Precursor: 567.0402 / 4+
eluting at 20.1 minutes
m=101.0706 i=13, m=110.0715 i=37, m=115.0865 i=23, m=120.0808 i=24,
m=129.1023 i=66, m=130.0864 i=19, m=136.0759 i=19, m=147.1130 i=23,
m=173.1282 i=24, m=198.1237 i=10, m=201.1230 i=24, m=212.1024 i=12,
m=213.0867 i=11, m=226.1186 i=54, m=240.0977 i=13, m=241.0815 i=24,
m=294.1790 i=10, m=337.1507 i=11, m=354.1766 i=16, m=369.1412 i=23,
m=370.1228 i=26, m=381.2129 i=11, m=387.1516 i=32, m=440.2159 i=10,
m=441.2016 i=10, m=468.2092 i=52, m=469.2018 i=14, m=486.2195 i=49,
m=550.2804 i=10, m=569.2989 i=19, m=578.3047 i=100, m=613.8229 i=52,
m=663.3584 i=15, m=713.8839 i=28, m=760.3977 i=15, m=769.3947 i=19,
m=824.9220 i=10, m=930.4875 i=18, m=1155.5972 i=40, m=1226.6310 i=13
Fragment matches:
147.1130 → y1 +K
294.1790 → y2 +F
381.2129 → y3 +S
930.4875 → y7
1155.5972 → y9 +PQ
578.3047 → y9²⁺
1226.6310 → y10 +A
613.8229 → y10²⁺
663.3584 → y11²⁺ +V
713.8839 → y12²⁺ +T
387.1516 → b3 +QEE
486.2195 → b4 +V
129.1023 → y1-H2O
130.0864 → y1-NH3
569.2989 → y9-H2O²⁺
769.3947 → y13-NH3²⁺
240.0977 → b2-H2O
241.0815 → b2-NH3
369.1412 → b3-H2O
370.1228 → b3-NH3
468.2092 → b4-H2O
101.0706 → a1
173.1282 → int. TV-CO
198.1237 → int. PQ-CO
201.1230 → int. TV
226.1186 → int. PQ
354.1766 → int. PQQ
550.2804 → int. QQRH
110.0715 → imm H
120.0808 → imm F
First choice: QEEVPQQTVAPQQQRHSFK
Confidence: almost certain, 99%
PTMs: none; Precursor error: +0.8 ppm; Backbone bonds with an ion: 10 of 18; Precursor neutral mass: 2264.132 Da; Order not fixed by the main ion series: Q1-E3, P5-Q7, P11-Q12, Q13-H16

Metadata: Sample details: run type: standard. Fragmentation technique: HCD. Sample: chemically synthesised peptides.